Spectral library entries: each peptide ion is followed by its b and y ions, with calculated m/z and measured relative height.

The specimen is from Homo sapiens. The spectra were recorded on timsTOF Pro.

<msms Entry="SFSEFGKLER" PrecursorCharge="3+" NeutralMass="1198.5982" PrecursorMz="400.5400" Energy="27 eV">
<peak_mz>301.685 304.162 375.219 417.246 483.256 545.341 602.362 749.430 878.473 965.505</peak_mz>
<y>0.53 0.19 0.60 1.00 0.41 0.32 0.29 0.44 0.29 0.33</y>
<ann>"y5 2+" "y2" "y6 2+" "y3" "y8 2+" "y4" "y5" "y6" "y7" "y8"</ann>
</msms>

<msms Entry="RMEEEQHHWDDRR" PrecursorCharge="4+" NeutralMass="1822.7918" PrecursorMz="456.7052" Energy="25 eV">
<peak_mz>223.627 288.149 331.220 374.180 417.191 442.710 446.247 511.239 539.230 546.234 561.274 575.268 675.277 689.783 768.832 803.335 834.353 884.412 940.394</peak_mz>
<y>0.64 0.49 0.47 0.51 0.45 0.43 0.30 1.00 0.42 0.47 0.09 0.36 0.09 0.67 0.41 0.61 0.30 0.33 0.44</y>
<ann>"y3 2+" "b2" "y2" "y5 2+" "b3" "y6 2+" "y3" "y7 2+" "b8 2+" "b4" "y4" "y8 2+" "b5" "b10 2+" "y11 2+" "b6" "y12 2+" "y6" "b7"</ann>
</msms>

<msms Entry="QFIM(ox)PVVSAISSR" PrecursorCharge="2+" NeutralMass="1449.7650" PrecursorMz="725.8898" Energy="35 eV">
<peak_mz>389.218 462.267 536.254 620.336 719.405 818.473 831.443 915.526 1062.561</peak_mz>
<y>0.85 0.65 0.91 0.79 0.77 0.72 0.09 1.00 0.21</y>
<ann>"b3" "y4" "b4" "y6" "y7" "y8" "b7" "y9" "y10"</ann>
</msms>

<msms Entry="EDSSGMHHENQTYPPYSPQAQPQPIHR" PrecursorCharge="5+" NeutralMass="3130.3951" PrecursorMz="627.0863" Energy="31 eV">
<peak_mz>522.315 562.707 586.320 626.736 629.836 747.426 758.792 808.421 875.485 1074.580 1171.633 1252.465</peak_mz>
<y>0.93 0.69 1.00 0.43 0.50 0.85 0.76 0.46 0.15 0.31 0.37 0.29</y>
<ann>"y4" "b10 2+" "y10 2+" "b11 2+" "y11 2+" "y6" "b13 2+" "y14 2+" "y7" "y9" "y10" "b11"</ann>
</msms>

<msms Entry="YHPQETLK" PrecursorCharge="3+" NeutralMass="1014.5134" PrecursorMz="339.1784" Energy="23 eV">
<peak_mz>301.130 361.245 398.182 490.287 715.398</peak_mz>
<y>0.68 1.00 0.63 0.80 0.52</y>
<ann>"b2" "y3" "b3" "y4" "y6"</ann>
</msms>

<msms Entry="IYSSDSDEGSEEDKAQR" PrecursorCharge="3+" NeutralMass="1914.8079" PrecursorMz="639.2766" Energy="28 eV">
<peak_mz>277.155 303.178 364.187 374.215 502.310 574.763 733.305 746.379 768.305 776.822 820.338 875.422 901.869 962.454 1019.475</peak_mz>
<y>0.48 0.48 0.19 0.38 0.30 0.20 0.29 0.25 0.26 0.48 1.00 0.10 0.16 0.30 0.12</y>
<ann>"b2" "y2" "b3" "y3" "y4" "y10 2+" "y13 2+" "y6" "b7" "y14 2+" "y15 2+" "y7" "y16 2+" "y8" "y9"</ann>
</msms>

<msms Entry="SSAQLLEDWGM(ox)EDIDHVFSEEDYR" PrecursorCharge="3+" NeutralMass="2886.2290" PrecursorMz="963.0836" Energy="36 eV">
<peak_mz>338.182 374.167 453.209 487.251 600.335 711.294 762.834 798.326 844.405 929.383 945.395 1044.463 1087.505 1201.000 1257.542 1321.571</peak_mz>
<y>1.00 0.16 0.36 0.30 0.66 0.25 0.81 0.29 0.52 0.75 0.15 0.28 0.41 0.69 0.71 0.69</y>
<ann>"y2" "b4" "y3" "b5" "b6" "y5" "y12 2+" "y6" "b8" "y15 2+" "y7" "y8" "b10" "y19 2+" "y20 2+" "y21 2+"</ann>
</msms>

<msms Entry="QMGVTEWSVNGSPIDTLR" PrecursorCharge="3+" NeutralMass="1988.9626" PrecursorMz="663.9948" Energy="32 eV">
<peak_mz>317.128 357.711 389.251 401.227 416.196 504.278 517.244 536.293 617.362 646.286 672.849 714.414 801.446 832.366 858.468 919.398 931.459 972.511 1018.466 1071.579</peak_mz>
<y>0.11 0.81 0.42 0.55 0.44 0.30 0.51 0.34 0.36 0.69 0.48 1.00 0.15 0.40 0.49 0.49 0.29 0.45 0.20 0.30</y>
<ann>"b3" "y6 2+" "y3" "y7 2+" "b4" "y4" "b5" "y10 2+" "y5" "b6" "y12 2+" "y6" "y7" "b7" "y8" "b8" "y17 2+" "y9" "b9" "y10"</ann>
</msms>

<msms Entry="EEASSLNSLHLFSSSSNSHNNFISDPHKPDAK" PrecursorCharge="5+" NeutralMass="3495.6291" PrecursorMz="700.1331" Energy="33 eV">
<peak_mz>218.150 348.195 396.722 430.230 558.325 741.870 751.860 792.436 810.400</peak_mz>
<y>0.55 0.81 1.00 0.41 0.35 0.84 0.87 0.69 0.64</y>
<ann>"y2" "y6 2+" "y7 2+" "y4" "y5" "y13 2+" "b14 2+" "y7" "y14 2+"</ann>
</msms>

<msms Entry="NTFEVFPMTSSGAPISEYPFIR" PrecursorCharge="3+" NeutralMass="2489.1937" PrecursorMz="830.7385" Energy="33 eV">
<peak_mz>363.166 492.209 532.324 561.303 591.277 625.332 695.388 738.346 824.430 876.935 911.462 950.469 1121.599</peak_mz>
<y>0.66 0.47 0.40 1.00 0.57 1.00 0.17 0.77 0.38 0.58 0.46 0.75 0.35</y>
<ann>"b3" "b4" "y4" "y9 2+" "b5" "y11 2+" "y5" "b6" "y6" "y16 2+" "y7" "y17 2+" "y9"</ann>
</msms>